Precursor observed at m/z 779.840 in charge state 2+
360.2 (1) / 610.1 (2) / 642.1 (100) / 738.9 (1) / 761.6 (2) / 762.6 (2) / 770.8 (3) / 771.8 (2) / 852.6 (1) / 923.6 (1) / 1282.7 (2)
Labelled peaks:
  642.1 y(11) 2+
  770.8 p-H2O 2+
  1282.7 y(11)
  852.6 y(7)
Best hit: FEPM(+15.99)DANGEELYK
Certainty: highly likely
Mods: oxidation on M4
Share of listed intensity explained: 90%
Protein: Elongation factor G (fusA, A0A1M5ZRX4)
Measured neutral mass: 1557.665 Da
Residues whose order the peaks leave open: F1-E2, P3-A6, N7-K13

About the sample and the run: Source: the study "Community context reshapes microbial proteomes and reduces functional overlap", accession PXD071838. Protein cleavage by trypsin. Precursors were fragmented using CID. The fragment scans are low resolution (about ±0.5 m/z).